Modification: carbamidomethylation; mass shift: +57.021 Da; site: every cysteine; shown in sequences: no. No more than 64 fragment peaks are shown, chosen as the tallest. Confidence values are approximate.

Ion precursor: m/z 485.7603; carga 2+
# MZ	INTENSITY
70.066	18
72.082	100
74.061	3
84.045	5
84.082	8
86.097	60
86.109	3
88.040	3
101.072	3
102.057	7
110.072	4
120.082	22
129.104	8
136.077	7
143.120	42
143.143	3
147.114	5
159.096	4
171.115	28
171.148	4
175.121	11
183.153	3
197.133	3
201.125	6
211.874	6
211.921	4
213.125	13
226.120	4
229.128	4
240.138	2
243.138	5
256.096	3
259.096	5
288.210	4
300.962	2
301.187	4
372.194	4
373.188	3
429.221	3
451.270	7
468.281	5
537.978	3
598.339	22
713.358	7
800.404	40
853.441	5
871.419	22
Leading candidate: VASDFYLR
Assignment confidence: 99%
Molecular formula: C45H67N11O13 | Calculated mass: 969.4920 Da | Precursor error: +14.5 ppm | Source protein: Protein mago nashi homolog 2 (MAGOHB, Q96A72) | Location: 3-10 | Peptide ends: one end was not made by the enzyme
Labelled peaks: Imm-V (72.082) | Imm-L/I (86.097) | a_2 (143.120) | y_6 (800.404) | b_2 (171.115) | y_7 (871.419) | y_4 (598.339) | Imm-F (120.082) | y_1 (175.121) | Imm-Y (136.077) | y_5 (713.358) | y_3 (451.270) | y_7-18 (853.441) | y_2 (288.210) | Imm-D (88.040) | b_3-18 (240.138)

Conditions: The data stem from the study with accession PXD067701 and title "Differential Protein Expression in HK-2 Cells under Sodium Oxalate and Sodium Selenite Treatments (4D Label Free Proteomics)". Taxon: Homo sapiens. Experimental condition: strain: HK-2; material: cells. The proteins had been digested by trypsin. Setup: Q Exactive, HCD.